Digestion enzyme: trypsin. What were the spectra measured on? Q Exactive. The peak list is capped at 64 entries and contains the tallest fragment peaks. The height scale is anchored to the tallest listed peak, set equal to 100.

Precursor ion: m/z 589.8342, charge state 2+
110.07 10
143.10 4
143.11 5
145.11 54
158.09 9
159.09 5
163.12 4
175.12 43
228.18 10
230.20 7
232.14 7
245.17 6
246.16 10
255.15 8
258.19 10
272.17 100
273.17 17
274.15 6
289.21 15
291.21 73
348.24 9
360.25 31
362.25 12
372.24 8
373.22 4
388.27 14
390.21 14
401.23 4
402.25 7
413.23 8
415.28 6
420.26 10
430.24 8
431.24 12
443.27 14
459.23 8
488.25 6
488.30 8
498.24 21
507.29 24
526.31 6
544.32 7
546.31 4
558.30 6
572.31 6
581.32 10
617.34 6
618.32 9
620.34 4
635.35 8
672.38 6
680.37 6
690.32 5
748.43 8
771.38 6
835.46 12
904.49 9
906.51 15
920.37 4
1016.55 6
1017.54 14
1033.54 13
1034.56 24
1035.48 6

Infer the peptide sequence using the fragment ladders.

In neutral form, the 2+ precursor at m/z 589.8342 has a mass of 1177.654 Da.

y series, C-terminal residue first, counted from water plus a proton (19.018):
y1 291.21: +272.19 = K(+144.10)
y2 420.26: +129.05 = E
y3 507.29: +87.03 = S
y4 635.35: +128.06 = Q
y5 748.43: +113.08 = L/I
y6 835.46: +87.03 = S
Between the last y ion and the whole peptide (MH+): 343.20 = a mass that would fit A + Q, after taking off the terminal +144.10

Start at 1.007 (a proton) and follow the b series from the N-terminus:
b1 273.17: +272.16 = Q with the terminal +144.10
b3 431.24: +158.07 = a mass that would fit A + S, or G + T
b4 544.32: +113.08 = L/I
b5 672.38: +128.06 = Q
From: last b ion; to: whole peptide (MH+ - H2O); difference: 488.27 = a stretch of undetermined residues

Between the cleavages of b 273.17 and y 835.46, by the precursor mass: 71.04 = A

Peptide: [+144.1021]-QASLQSEK[+144.1021] | calculated mass: 1177.655 Da. The masses do not tell L from I, so that choice is not read from the ladders.

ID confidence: confident, 99%
Fragment matches:
ion	m/z
y1	291.21
cleaved tag	145.11
y3	507.29
b1	273.17
y6	835.46
b3	431.24
y2	420.26
prec-17^2	581.32
y4-17	618.32
b3-18	413.23
y4	635.35
y5	748.43
y2-18	402.25
b4	544.32
a1	245.17
y4-18	617.34
b5	672.38
b4-18	526.31